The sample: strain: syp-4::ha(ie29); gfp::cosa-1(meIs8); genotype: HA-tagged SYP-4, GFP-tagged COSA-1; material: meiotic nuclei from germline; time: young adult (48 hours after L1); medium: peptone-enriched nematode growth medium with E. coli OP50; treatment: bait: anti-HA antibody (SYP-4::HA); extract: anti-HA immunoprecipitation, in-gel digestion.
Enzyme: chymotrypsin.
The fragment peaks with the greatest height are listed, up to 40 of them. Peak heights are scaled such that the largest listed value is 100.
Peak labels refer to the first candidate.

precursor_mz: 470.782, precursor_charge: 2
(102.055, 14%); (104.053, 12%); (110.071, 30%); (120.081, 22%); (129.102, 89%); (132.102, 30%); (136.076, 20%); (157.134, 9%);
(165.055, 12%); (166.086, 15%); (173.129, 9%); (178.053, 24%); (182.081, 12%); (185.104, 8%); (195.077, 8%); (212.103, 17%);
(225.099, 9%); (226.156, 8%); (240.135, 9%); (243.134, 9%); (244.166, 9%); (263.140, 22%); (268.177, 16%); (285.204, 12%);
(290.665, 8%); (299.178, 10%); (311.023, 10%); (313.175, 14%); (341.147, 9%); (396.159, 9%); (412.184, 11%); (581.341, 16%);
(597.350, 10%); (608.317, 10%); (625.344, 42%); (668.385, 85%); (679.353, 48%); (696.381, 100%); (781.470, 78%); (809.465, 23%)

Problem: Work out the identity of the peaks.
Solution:
- y1 +L, 132.102
- b2 +KR, 285.204
- b5 +PNE, 625.344
- b5++, 313.175
- b6 +A, 696.381
- b7 +L, 809.465
- b2-NH3, 268.177
- b5-NH3, 608.317
- b6-NH3, 679.353
- a5, 597.350
- a6, 668.385
- a7, 781.470
- int(PNE), 341.147
- int(PNEA), 412.184
- immonium E, 102.055

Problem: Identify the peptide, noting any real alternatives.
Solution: KRPNEALL
Assignment confidence: very strong, 99%